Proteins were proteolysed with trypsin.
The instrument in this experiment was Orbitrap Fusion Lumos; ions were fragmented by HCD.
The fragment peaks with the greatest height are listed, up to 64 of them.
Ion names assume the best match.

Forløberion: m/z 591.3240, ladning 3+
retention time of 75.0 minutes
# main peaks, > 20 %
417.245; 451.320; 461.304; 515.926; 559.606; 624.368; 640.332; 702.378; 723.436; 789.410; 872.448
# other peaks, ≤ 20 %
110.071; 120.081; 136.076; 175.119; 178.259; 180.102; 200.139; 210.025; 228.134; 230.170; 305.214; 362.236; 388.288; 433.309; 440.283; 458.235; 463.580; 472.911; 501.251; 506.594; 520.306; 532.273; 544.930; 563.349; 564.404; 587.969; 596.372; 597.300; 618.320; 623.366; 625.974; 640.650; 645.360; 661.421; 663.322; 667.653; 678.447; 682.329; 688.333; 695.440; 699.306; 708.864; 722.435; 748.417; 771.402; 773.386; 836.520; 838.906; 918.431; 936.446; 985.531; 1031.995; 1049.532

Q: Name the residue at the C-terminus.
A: Residue: arginine (R).

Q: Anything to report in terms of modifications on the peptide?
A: Yes, this peptide has a TMTpro tag on the N-terminus and oxidation on M6.

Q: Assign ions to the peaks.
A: Y immonium at 136.076 | y1 at 175.119 | whole tag at 305.214 | b1 at 362.236 | y3 at 417.245 | a2 at 433.309 | b2 at 461.304 | y4 at 532.273 | a3 at 596.372 | b3 at 624.368 | y5 at 645.360 | a4 at 695.440 | y6 at 702.378 | b4 at 723.436 | y7-H2O at 771.402 | y7 at 789.410 | b5 at 836.520 | y8-CH4SO at 872.448 | y8-H2O at 918.431 | y8 at 936.446 | y9-CH4SO at 985.531 | y9 at 1049.532

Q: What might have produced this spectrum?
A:
#1 [+304.2071]-GVYVLM[+15.9949]SGLDLER - very high